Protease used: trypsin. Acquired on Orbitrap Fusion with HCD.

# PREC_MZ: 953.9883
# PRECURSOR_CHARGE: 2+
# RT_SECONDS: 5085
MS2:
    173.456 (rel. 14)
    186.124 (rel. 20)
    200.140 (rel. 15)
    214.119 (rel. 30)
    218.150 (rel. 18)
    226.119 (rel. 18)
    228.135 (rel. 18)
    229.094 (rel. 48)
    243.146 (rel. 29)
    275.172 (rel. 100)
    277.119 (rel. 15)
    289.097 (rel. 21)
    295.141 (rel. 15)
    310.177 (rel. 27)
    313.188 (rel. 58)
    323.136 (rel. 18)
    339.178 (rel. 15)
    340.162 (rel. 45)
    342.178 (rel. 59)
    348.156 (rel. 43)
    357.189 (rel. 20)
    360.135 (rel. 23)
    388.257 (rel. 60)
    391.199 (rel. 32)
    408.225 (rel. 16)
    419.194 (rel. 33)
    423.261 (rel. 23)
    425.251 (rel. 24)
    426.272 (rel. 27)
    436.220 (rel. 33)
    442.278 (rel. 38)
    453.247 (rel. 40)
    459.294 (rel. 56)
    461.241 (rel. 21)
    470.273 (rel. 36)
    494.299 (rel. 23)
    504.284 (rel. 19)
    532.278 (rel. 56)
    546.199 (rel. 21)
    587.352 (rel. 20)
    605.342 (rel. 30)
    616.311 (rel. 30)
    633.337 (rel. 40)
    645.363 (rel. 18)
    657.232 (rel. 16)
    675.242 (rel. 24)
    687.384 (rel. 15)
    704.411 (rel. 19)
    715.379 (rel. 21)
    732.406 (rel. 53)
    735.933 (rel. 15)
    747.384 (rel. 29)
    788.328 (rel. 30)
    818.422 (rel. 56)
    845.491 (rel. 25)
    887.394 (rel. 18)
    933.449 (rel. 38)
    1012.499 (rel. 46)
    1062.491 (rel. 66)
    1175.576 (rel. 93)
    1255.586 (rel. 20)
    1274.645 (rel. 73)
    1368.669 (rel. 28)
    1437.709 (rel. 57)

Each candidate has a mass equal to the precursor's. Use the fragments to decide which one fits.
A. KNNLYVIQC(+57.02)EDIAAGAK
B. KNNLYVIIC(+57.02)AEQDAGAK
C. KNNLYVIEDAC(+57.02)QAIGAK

Result: C, KNNLYVIEDAC(+57.02)QAIGAK.

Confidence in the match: 0.99
Labelled peaks:
218.150,y2+ +AK
275.172,y3+ +G
388.257,y4+ +I
459.294,y5+ +A
587.352,y6+ +Q
747.384,y7+ +C(+57.02)
818.422,y8+ +A
933.449,y9+ +D
1062.491,y10+ +E
1175.576,y11+ +I
1274.645,y12+ +V
1437.709,y13+ +Y
243.146,b2+ +KN
357.189,b3+ +N
470.273,b4+ +L
633.337,b5+ +Y
732.406,b6+ +V
845.491,b7+ +I
200.140,y2-H2O+
226.119,b2-NH3+
339.178,b3-H2O+
340.162,b3-NH3+
453.247,b4-NH3+
616.311,b5-NH3+
715.379,b6-NH3+
442.278,a4+
605.342,a5+
704.411,a6+
228.135,internal NL
229.094,internal NN
289.097,internal C(+57.02)Q
342.178,internal NNL
360.135,internal AC(+57.02)Q
391.199,internal NLY
Another precursor seems to contribute: NVVLILNEPSHNPTGFR [z=2] - b2+ 214.119, b3+ 313.188, b4+ 426.272, y9+ 1012.499, y11+ 1255.586, y12+ 1368.669